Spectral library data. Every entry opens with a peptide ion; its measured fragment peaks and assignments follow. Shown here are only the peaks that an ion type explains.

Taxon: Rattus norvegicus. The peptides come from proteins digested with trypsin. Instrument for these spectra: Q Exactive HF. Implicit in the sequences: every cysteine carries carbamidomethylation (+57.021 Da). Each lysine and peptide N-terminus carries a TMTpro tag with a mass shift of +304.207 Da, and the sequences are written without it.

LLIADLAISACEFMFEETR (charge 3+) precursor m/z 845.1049
{830.530, 100} = b5
{1406.572, 37} = y11
{1014.652, 37} = b7
{644.467, 27} = b3
{943.615, 26} = b6
{1248.503, 25} = y9
{531.383, 24} = b2
{959.429, 19} = y7
{1319.540, 18} = y10
{715.504, 15} = b4
{1088.472, 12} = y8
{812.360, 12} = y6
{681.320, 11} = y5
{1519.656, 10} = y12
{276.167, 8} = y2
{418.298, 7} = b1
{1127.737, 6} = b8
{300.156, 5} = int IAD
{534.252, 5} = y4
{405.209, 5} = y3
{175.119, 5} = y1
{290.080, 4} = int CE
{1590.695, 4} = y13
{254.150, 3} = int AIS-18
{1388.559, 3} = y11-18
{187.071, 3} = int AD
{120.081, 3} = imm F
{437.149, 3} = int CEF
{1214.767, 3} = b9
{201.123, 2} = int IS
{1196.758, 2} = b9-18
{1070.462, 2} = y8-18
{1267.797, 2} = b10-18
{157.133, 2} = int IA-28
{915.620, 2} = a6
{277.118, 1} = int EF
{1231.479, 1} = y9-17
{185.128, 1} = int IA
{232.075, 1} = int AC
{183.113, 1} = int IS-18
{319.107, 1} = int SAC
{259.140, 1} = y2-17
{361.118, 1} = int ACE
{1230.490, 1} = y9-18
{159.076, 1} = int SA
{272.161, 1} = int AIS
{448.149, 1} = int SACE
{390.304, 1} = a1
{158.092, 1} = y1-17
{229.118, 1} = int DL
Match confidence: almost certain